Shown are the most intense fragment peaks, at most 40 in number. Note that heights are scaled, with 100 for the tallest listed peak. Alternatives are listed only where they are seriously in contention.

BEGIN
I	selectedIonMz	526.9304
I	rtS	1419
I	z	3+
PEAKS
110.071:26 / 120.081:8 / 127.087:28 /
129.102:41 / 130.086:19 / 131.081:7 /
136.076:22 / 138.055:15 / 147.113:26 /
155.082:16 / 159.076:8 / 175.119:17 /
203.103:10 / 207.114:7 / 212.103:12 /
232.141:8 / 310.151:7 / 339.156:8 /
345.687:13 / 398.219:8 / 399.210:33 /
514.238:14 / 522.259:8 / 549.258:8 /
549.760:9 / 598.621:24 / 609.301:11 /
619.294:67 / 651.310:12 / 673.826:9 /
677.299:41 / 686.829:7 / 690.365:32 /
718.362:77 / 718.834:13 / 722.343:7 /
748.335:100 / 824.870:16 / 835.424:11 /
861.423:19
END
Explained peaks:
- y1, 175.119
- y3, 399.210
- y4, 514.238
- y5, 677.299
- y5^2+, 339.156
- y6, 748.335
- y7, 861.423
- b5, 619.294
- b5^2+, 310.151
- b6, 718.362
- a6, 690.365
- imm H, 110.071
- imm Y, 136.076
Best hit: NRYANVIAYDHSR (confidence 99%)
Modified residues: none; Chemical formula: C68H103N23O21; Precursor mass error: -0.3 ppm; Explained intensity: 56%; Cleavages seen: 7 of 12; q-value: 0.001; Measured neutral mass: 1577.769 Da

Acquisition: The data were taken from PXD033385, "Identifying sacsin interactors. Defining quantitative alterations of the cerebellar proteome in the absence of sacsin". The study's record names Homo sapiens and Mus musculus. Sample conditions: strain: C57BL/6; material: cerebellum; genotype: wild type; extract: whole tissue lysate (8 M urea); method: Orbitrap Exploris 480. The proteins underwent trypsin digestion. Fragmentation | HCD.